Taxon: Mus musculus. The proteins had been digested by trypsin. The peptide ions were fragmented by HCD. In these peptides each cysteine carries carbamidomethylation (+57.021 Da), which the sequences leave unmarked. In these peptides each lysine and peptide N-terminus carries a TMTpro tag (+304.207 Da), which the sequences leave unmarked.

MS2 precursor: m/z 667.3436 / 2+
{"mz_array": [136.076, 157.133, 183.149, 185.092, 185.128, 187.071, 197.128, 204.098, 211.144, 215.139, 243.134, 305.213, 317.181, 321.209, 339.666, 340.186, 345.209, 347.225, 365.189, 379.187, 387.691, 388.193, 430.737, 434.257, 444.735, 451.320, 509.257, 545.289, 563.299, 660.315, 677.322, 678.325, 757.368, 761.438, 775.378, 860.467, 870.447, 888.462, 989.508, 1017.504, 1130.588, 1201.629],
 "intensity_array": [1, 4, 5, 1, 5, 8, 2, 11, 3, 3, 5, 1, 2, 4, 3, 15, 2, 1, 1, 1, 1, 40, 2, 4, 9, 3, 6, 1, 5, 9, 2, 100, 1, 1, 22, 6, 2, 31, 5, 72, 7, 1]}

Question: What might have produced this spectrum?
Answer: {"EEDPLELAN": "high, 99%"}

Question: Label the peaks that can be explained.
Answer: int(LA-CO) (157.133), int(PL-CO) (183.149), int(LA) (185.128), y(2)-NH3 (187.071), y(2) (204.098), int(PL) (211.144), int(LE-CO) (215.139), int(LE) (243.134), whole tag (305.213), y(3) (317.181), int(PLE) (340.186), b(1) (434.257), b(2)-H2O (545.289), b(2) (563.299), b(3)-H2O (660.315), b(3) (678.325), b(4)-H2O (757.368), b(4) (775.378), a(5) (860.467), b(5)-H2O (870.447), b(5) (888.462), a(6) (989.508), b(6) (1017.504), b(7) (1130.588), b(8) (1201.629)

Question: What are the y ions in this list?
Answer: y2 and y3.

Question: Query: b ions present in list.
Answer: b1, b2, b3, b4, b5, b6, b7 and b8.

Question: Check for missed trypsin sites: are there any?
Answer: None were missed.